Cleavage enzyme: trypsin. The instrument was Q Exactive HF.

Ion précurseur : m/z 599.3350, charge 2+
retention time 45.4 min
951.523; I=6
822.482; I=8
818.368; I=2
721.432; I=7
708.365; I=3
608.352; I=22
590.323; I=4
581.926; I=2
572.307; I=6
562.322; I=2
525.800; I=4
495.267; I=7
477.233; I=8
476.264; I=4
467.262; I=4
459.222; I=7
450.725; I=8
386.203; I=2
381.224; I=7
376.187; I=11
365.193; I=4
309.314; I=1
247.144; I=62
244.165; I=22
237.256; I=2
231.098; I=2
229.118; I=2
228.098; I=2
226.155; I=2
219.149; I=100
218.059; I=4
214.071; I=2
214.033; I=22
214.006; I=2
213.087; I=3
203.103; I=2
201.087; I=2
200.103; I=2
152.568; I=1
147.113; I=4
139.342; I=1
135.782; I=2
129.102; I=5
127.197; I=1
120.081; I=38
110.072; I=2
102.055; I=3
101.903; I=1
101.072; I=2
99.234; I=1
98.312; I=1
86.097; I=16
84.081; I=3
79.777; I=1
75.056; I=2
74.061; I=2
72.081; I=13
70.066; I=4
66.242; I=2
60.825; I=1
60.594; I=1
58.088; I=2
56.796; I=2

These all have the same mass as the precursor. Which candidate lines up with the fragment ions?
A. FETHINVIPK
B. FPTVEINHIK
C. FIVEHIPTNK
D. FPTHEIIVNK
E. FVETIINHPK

E

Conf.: confident
Labelled peaks: 147.113 [y1], 244.165 [y2], 381.224 [y3], 495.267 [y4], 608.352 [y5], 721.432 [y6], 822.482 [y7], 951.523 [y8], 476.264 [y8 2+], 525.800 [y9 2+], 247.144 [b2], 376.187 [b3], 477.233 [b4], 590.323 [b5], 129.102 [y1-H2O], 226.155 [y2-H2O], 467.262 [y8-H2O 2+], 459.222 [b4-H2O], 572.307 [b5-H2O], 219.149 [a2], 562.322 [a5], 203.103 [internal-ET-CO], 213.087 [internal-ET-H2O], 229.118 [internal-VE], 231.098 [internal-ET], 365.193 [internal-INH], 70.066 [P immonium], 72.081 [V immonium], 74.061 [T immonium], 84.081 [K-NH3 immonium], 86.097 [L/I immonium], 102.055 [E immonium], 110.072 [H immonium], 120.081 [F immonium]